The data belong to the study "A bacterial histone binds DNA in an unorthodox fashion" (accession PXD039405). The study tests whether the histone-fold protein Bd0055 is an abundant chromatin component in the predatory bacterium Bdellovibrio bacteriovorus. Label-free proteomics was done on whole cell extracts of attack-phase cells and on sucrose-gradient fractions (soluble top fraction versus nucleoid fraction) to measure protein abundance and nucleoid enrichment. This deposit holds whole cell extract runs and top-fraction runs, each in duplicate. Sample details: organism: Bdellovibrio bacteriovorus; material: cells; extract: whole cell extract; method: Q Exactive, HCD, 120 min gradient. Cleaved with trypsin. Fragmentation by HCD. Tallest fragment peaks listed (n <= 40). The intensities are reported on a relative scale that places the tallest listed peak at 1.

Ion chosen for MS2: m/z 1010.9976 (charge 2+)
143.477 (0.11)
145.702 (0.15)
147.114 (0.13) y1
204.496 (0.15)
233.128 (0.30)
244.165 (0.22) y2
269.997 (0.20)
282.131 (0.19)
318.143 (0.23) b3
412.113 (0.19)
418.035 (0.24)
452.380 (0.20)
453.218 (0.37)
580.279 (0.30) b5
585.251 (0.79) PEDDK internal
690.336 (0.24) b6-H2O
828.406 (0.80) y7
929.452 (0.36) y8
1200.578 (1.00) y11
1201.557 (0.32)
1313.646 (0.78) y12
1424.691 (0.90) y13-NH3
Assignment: YGPYVQLGDVTPEDDKPK - highly likely
Modified residues: none
Molecular formula: C91H137N21O31
Calculated monoisotopic mass: 2019.9789 Da
Precursor error: +0.8 ppm
Matched intensity: 70%
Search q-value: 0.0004
From protein: DNA topoisomerase 1 (topA, A0A1Z3NAT3)
Protein's organism: Bdellovibrio bacteriovorus
Neutral mass: 2019.981 Da